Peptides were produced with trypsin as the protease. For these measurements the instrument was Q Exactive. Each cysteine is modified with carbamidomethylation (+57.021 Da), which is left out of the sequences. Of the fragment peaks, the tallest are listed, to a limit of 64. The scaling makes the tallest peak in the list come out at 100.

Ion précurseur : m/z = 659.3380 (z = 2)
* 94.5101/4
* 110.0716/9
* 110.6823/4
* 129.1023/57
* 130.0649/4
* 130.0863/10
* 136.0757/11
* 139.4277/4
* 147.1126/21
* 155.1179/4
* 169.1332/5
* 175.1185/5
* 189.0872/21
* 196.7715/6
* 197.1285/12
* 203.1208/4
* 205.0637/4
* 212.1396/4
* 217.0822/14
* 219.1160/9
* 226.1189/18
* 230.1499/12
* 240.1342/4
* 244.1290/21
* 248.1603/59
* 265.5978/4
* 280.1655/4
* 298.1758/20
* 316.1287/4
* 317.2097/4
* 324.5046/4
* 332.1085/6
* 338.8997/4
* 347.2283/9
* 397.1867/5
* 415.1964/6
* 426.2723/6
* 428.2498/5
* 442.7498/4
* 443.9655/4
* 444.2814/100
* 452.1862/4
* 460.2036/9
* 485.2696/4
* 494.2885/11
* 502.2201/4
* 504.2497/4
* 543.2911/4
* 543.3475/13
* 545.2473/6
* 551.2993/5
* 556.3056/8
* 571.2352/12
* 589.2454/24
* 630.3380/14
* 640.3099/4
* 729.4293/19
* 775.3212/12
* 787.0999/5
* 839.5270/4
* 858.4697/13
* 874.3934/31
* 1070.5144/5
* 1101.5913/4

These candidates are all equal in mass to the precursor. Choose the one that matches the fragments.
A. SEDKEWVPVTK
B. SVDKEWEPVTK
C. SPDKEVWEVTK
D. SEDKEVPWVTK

Chosen: A (SEDKEWVPVTK). In terms of matched b and y ions, the counts are 16 for A, 6 for B, 4 for C and 12 for D.

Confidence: secure, 99%
Marked peaks: {"y1-H2O": 129.1023, "y1-NH3": 130.0863, "y1": 147.1126, "internal-VP-CO": 169.1332, "a2": 189.0872, "internal-VP": 197.1285, "b2": 217.0822, "y2-H2O": 230.1499, "internal-DK": 244.1290, "y2": 248.1603, "internal-PVT-H2O": 280.1655, "internal-PVT": 298.1758, "internal-EW": 316.1287, "b3": 332.1085, "y3": 347.2283, "internal-EWV-H2O": 397.1867, "internal-EWV": 415.1964, "y4-H2O": 426.2723, "y4": 444.2814, "b4": 460.2036, "y8-NH3²⁺": 485.2696, "internal-KEWV": 543.2911, "y5": 543.3475, "y9²⁺": 551.2993, "b5-H2O": 571.2352, "b5": 589.2454, "y6": 729.4293, "b6": 775.3212, "y7": 858.4697, "b7": 874.3934, "b9": 1070.5144, "y9": 1101.5913}